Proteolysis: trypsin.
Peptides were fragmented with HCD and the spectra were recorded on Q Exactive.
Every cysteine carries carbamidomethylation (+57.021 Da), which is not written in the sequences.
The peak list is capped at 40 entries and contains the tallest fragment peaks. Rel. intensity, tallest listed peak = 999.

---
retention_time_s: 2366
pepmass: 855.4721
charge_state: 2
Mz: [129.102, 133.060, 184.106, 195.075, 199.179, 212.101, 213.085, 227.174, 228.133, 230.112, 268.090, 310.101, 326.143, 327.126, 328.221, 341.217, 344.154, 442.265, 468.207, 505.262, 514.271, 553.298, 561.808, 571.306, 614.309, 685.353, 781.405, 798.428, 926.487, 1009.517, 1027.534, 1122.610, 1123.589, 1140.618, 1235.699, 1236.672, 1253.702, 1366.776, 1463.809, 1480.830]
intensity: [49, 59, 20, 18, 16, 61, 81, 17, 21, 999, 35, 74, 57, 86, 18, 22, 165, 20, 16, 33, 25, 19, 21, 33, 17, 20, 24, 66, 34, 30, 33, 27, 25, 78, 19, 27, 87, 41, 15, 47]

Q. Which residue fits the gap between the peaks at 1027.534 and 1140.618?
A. The gap comes to 113.084. The residue that fits is leucine or isoleucine (L/I), residue mass 113.084.

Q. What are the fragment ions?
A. {"133.060": "y1", "230.112": "y2", "344.154": "y3", "442.265": "b4", "571.306": "b5", "685.353": "b6", "798.428": "b7", "926.487": "b8", "1027.534": "b9", "514.271": "b9^2", "1140.618": "b10", "1253.702": "b11", "1366.776": "b12", "1480.830": "b13", "212.101": "y2-18", "213.085": "y2-17", "326.143": "y3-18", "327.126": "y3-17", "553.298": "b5-18", "781.405": "b7-17", "1009.517": "b9-18", "505.262": "b9-18^2", "1122.610": "b10-18", "1123.589": "b10-17", "561.808": "b10-18^2", "1235.699": "b11-18", "1236.672": "b11-17", "1463.809": "b13-17", "199.179": "internal-LL-28", "227.174": "internal-LL", "228.133": "internal-NI", "328.221": "internal-TLL", "341.217": "internal-LIN"}

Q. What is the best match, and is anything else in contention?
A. ALKEENIQTLLINPN [99%]

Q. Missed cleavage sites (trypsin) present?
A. Yes, 1; the enzyme did not cut after K3.

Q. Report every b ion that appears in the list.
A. b4, b5, b6, b7, b8, b9, b10, b11, b12 and b13.